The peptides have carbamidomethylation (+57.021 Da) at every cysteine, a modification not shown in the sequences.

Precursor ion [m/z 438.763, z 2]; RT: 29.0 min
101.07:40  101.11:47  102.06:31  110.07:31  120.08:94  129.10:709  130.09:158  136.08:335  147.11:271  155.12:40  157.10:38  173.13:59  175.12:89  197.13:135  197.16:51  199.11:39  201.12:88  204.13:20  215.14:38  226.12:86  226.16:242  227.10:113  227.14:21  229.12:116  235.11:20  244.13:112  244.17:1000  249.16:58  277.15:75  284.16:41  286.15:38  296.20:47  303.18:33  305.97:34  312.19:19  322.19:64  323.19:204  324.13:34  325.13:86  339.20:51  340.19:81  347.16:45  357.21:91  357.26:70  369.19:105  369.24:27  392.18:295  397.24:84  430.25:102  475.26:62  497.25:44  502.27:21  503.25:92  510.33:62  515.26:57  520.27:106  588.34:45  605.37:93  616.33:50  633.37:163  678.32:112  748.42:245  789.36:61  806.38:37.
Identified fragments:
- 147.11: y_1
- 244.17: y_2
- 748.42: y_6
- 244.13: b_2
- 357.21: b_3
- 520.27: b_4
- 633.37: b_5
- 129.10: y_1-H2O
- 130.09: y_1-NH3
- 226.16: y_2-H2O
- 227.14: y_2-NH3
- 226.12: b_2-H2O
- 227.10: b_2-NH3
- 339.20: b_3-H2O
- 340.19: b_3-NH3
- 502.27: b_4-H2O
- 503.25: b_4-NH3
- 616.33: b_5-NH3
- 101.11: a_1
- 605.37: a_5
- 430.25: precursor-NH3 2+
- 201.12: internal DI-CO
- 229.12: internal DI
- 249.16: internal IY-CO
- 277.15: internal IY
- 392.18: internal DIY
- 136.08: imm. Y
Candidate: KDIYIPK [0.70] or KDIYLPK [0.30]
Neutral mass: 875.511 Da

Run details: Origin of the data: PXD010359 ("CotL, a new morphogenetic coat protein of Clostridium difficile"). Sampled organism(s): Clostridioides difficile 630. Sample conditions: strain: 630; material: spores; extract: total spore proteins, urea 8 M. Digestion was done with trypsin. The instrument in this experiment was Q Exactive HF; ions were fragmented by HCD.